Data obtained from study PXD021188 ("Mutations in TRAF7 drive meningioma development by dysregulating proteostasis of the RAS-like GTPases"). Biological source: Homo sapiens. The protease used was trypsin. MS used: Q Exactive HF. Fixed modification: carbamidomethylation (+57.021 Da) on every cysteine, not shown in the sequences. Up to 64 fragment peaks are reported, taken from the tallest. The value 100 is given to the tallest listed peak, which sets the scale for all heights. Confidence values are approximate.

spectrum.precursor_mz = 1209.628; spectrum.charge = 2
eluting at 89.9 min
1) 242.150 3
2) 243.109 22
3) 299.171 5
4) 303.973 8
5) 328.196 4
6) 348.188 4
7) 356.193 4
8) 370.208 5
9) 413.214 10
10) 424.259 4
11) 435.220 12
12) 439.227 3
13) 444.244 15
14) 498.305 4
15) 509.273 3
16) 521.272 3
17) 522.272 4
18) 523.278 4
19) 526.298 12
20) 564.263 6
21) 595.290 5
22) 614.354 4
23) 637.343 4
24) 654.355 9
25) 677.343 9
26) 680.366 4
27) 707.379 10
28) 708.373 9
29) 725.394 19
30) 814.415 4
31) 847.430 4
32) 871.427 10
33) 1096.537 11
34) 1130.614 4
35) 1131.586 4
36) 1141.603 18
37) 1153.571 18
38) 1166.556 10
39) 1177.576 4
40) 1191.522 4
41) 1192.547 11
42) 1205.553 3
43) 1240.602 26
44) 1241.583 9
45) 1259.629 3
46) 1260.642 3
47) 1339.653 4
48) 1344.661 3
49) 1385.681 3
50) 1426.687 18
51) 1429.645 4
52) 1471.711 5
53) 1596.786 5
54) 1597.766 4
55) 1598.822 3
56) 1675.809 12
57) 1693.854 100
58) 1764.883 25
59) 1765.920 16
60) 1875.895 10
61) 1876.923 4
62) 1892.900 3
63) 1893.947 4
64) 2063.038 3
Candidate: GGQIGLQAPGLSVSGPQGHLESGSGK (secure, 99%)
Modified residues: none; Molecular formula: C102H168N32O36; Calculated mass: 2417.2299 Da; Matched intensity: 64%; Organism: Homo sapiens; Stretches of unproven order: G1-Q3, G10-L11, P16-Q17, G18-H19, G23-K26
Annotation: int(QI) 242.150, b3 243.109, int(GQI) 299.171, a4 328.196, y4 348.188, b4 356.193, int(GLQA) 370.208, b5 413.214, y5 435.220, a6 498.305, b6-NH3 509.273, b6 526.298, y6 564.263, b7 654.355, y7 677.343, b8-H2O 707.379, b8-NH3 708.373, b8 725.394, y18++ 847.430, y9 871.427, y11 1096.537, y12 1153.571, y13 1240.602, y14 1339.653, y15 1426.687, y17 1596.786, y18 1693.854, y19 1764.883, y22 2063.038